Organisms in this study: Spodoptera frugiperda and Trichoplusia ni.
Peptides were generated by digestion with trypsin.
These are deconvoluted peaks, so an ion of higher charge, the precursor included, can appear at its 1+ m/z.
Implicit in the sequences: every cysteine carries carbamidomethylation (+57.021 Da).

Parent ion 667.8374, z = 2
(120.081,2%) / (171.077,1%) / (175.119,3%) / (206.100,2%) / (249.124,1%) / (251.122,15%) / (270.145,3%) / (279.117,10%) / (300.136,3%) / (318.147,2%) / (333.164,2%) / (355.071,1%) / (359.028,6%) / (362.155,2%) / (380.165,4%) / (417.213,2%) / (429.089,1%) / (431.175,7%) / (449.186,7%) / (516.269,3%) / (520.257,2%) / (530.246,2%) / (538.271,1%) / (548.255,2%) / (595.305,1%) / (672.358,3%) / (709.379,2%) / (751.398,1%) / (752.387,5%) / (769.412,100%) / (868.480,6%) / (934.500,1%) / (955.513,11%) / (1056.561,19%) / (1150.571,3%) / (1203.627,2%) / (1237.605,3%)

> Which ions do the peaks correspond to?
120.081: imm. F | 175.119: y1 | 249.124: int(FT) | 251.122: a2 | 279.117: b2 | 362.155: b3-H2O | 380.165: b3 | 449.186: b4-H2O | 516.269: y4 | 548.255: b5-H2O | 672.358: y6 | 752.387: y7-NH3 | 769.412: y7 | 868.480: y8 | 955.513: y9 | 1056.561: y10 | 1203.627: y11

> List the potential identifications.
MFTSVPGVFGHR (very strong, 99%)

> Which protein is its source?
Importin-5 (LOC118262844, A0A2H1V8C6, Spodoptera frugiperda), residues 163 to 174; the same sequence is also encoded elsewhere (other genes: 1).

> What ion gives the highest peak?
The peak at m/z 769.412 belongs to y7, i.e. the last 7 residues (PGVFGHR), charge 1+.

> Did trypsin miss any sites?
Missed cleavages: none.